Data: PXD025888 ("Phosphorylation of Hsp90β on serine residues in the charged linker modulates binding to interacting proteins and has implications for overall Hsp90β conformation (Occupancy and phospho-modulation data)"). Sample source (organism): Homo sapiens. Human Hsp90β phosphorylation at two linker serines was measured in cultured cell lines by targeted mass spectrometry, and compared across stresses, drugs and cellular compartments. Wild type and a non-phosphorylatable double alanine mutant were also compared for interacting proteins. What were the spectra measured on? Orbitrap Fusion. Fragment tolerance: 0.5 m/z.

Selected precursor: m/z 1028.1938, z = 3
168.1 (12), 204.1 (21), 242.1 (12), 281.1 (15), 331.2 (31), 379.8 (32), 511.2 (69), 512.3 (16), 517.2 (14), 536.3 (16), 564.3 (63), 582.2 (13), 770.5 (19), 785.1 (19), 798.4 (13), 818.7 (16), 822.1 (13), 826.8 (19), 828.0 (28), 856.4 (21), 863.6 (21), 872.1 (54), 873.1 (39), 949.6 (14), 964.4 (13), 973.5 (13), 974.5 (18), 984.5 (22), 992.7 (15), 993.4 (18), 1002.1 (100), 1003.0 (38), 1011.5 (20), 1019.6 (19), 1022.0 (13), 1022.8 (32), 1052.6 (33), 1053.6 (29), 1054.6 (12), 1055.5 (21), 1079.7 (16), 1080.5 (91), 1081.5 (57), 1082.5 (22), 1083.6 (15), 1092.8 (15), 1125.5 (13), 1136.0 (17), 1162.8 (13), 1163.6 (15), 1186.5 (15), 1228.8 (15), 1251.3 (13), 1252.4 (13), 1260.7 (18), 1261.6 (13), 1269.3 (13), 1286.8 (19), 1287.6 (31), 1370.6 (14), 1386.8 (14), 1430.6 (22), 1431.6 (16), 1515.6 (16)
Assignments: y21^2+ (1002.1), b10 (1080.5), y5 (511.2), b5 (564.3), b10 iso1 (1081.5), a10 (1052.6), b7^2+ (379.8), b6^2+ (331.2), b16^2+ (828.0), b14 (1430.6), b17^2+ (863.6), y10 (1011.5), y17^2+ (826.8), b26^2+ (1286.8), a5 (536.3), y5 iso1 (512.3), y16 (1515.6), b14 iso1 (1431.6), b2 (281.1), b19^2+ (949.6), b25^2+ or y26-H2O^2+ (1251.3), y6 (582.2), y2 (242.1)
Plausible peptides:
- NR[+10.0083]PSVPPPPQPPGVHSAGDSSLTNTAPTASK[+8.0142]: 0.99
Formula: C119[13C]12H210N34[15N]6O45 | Monoisotopic mass: 3081.5598 Da | Share of listed intensity explained: 49% | Cleavages seen: 14 of 30 | Protein: Rho GTPase-activating protein 17 (ARHGAP17, Q68EM7) | Location: 805-835 | Species: Homo sapiens | Neutral mass: 3081.560 Da | Residues the ladder does not order: N1-R2, P3-V5, P8-Q10, P11-V14, G18-D19, L22-T25, P27-A29, S30-K31